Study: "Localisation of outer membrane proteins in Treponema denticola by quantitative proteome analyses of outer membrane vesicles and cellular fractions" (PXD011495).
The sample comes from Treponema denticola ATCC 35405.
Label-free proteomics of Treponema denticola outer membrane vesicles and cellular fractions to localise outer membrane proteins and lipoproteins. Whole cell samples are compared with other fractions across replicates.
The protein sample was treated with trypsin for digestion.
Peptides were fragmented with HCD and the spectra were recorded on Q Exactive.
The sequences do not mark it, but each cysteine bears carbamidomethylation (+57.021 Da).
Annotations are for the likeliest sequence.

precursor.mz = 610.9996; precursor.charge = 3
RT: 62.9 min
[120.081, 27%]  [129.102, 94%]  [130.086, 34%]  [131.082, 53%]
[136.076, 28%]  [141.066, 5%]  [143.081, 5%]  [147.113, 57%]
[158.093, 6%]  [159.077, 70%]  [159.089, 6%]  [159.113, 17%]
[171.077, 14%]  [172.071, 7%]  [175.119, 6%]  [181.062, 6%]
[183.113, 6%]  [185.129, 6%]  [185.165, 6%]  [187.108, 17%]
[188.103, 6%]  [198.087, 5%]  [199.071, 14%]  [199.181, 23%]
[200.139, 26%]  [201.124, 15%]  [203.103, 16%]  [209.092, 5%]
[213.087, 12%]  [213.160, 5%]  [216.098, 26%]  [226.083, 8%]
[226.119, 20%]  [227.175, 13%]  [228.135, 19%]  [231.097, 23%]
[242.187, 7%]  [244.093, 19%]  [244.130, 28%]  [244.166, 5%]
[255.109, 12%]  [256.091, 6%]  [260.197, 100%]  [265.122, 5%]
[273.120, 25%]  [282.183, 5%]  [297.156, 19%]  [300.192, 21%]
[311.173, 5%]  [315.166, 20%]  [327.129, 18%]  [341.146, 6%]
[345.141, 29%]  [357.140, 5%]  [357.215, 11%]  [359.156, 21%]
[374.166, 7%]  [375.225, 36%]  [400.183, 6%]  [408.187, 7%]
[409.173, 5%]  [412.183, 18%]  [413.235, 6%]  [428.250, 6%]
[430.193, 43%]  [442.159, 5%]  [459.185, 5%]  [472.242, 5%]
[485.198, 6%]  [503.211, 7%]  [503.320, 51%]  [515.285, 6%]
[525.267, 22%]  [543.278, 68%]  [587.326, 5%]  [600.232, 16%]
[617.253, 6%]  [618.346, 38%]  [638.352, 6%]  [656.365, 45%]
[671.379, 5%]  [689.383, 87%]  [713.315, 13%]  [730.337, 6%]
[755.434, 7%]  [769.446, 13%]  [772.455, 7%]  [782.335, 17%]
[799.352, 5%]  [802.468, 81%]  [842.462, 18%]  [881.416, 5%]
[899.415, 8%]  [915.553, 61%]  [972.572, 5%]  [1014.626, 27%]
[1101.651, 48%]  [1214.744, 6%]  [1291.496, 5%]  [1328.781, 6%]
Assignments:
- 147.113: y1 +K
- 260.197: y2 +L
- 375.225: y3 +D
- 503.320: y4 +K
- 618.346: y5 +D
- 689.383: y6 +A
- 802.468: y7 +L
- 915.553: y8 +I
- 1014.626: y9 +V
- 1101.651: y10 +S
- 1214.744: y11 +L
- 1328.781: y12 +N
- 159.077: b2 +TG
- 273.120: b3 +N
- 374.166: b4 +T
- 503.211: b5 +E
- 617.253: b6 +N
- 730.337: b7 +L
- 129.102: y1-H2O
- 130.086: y1-NH3
- 242.187: y2-H2O
- 357.215: y3-H2O
- 671.379: y6-H2O
- 141.066: b2-H2O
- 255.109: b3-H2O
- 256.091: b3-NH3
- 357.140: b4-NH3
- 485.198: b5-H2O
- 600.232: b6-NH3
- 713.315: b7-NH3
- 899.415: b9-NH3
- 131.082: a2
- 159.113: internal SV-CO
- 172.071: internal GN
- 183.113: internal LS-H2O
- 185.129: internal LA
- 185.165: internal VI-CO
- 187.108: internal SV
- 188.103: internal NT-CO
- 198.087: internal NT-H2O
- 199.181: internal IL-CO
- 200.139: internal NL-CO
- 201.124: internal LS
- 203.103: internal TE-CO
- 213.087: internal TE-H2O
- 213.160: internal VI
- 216.098: internal NT
- 226.083: internal EN-H2O
- 227.175: internal IL
- 228.135: internal NL
- 231.097: internal TE
- 244.093: internal EN
- 244.130: internal DK
- 282.183: internal LSV-H2O
- 297.156: internal NLS-H2O
- 300.192: internal LSV
- 315.166: internal NLS
- 327.129: internal NTE-H2O
- 345.141: internal NTE
- 359.156: internal DKD
- 428.250: internal LADK
- 430.193: internal ADKD
- 459.185: internal NTEN
- 472.242: internal DKDL
Likeliest peptide: TGNTENLSVILADKDLK
Reliability: 99%
Other contenders: n/a
PTMs: none
Share of listed intensity explained: 77%
From protein: V-type ATP synthase subunit E (atpE, Q73MX5)
Location: 118-134
Taxon: Treponema denticola
Precursor neutral mass: 1829.977 Da